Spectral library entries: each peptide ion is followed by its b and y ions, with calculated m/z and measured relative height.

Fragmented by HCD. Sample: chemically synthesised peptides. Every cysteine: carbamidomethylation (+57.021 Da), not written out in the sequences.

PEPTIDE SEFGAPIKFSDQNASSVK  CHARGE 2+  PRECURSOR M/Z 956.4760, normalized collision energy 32
1. 147.11 23 = y1
2. 217.08 40 = b2
3. 246.18 17 = y2
4. 333.21 23 = y3
5. 364.15 12 = b3
6. 420.25 27 = y4
7. 421.17 33 = b4
8. 491.28 13 = y5
9. 492.21 32 = b5
10. 589.26 9 = b6
11. 605.33 12 = y6
12. 605.81 33 = y11^2+
13. 654.32 2 = b12^2+
14. 662.35 4 = y12^2+
15. 702.35 13 = b7
16. 710.88 85 = y13^2+
17. 733.38 33 = y7
18. 746.39 13 = y14^2+
19. 746.86 18 = b14^2+
20. 774.90 15 = y15^2+
21. 790.37 2 = b15^2+
22. 830.44 5 = b8
23. 848.44 52 = y16^2+
24. 912.96 3 = y17^2+
25. 935.44 44 = y9
26. 977.51 11 = b9
27. 1082.51 73 = y10
28. 1179.57 19 = b11
29. 1210.61 50 = y11
30. 1307.63 6 = b12
31. 1323.69 11 = y12
32. 1420.74 100 = y13
33. 1491.78 5 = y14
34. 1492.71 6 = b14
35. 1548.80 8 = y15
36. 1579.74 4 = b15
37. 1666.77 2 = b16
38. 1695.87 2 = y16
39. 1765.84 2 = b17

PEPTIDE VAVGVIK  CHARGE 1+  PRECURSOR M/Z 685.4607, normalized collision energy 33
1. 147.11 16 = y1
2. 171.11 14 = b2
3. 260.20 36 = y2
4. 270.18 12 = b3
5. 327.20 100 = b4
6. 359.27 10 = y3
7. 416.29 35 = y4
8. 426.27 44 = b5
9. 515.36 28 = y5
10. 539.36 7 = b6
11. 586.39 7 = y6

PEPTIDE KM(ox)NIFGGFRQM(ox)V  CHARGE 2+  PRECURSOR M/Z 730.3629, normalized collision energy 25
1. 118.09 2 = y1
2. 265.12 6 = y2
3. 276.14 24 = b2
4. 390.18 3 = b3
5. 503.26 33 = b4
6. 549.28 13 = y4
7. 598.31 4 = b10^2+
8. 650.33 21 = b5
9. 671.82 26 = b11^2+
10. 696.35 5 = y5
11. 707.35 4 = b6
12. 753.37 14 = y6
13. 810.39 59 = y7
14. 911.44 5 = b8
15. 957.46 100 = y8
16. 1067.55 6 = b9
17. 1070.55 13 = y9
18. 1184.59 39 = y10
19. 1331.62 12 = y11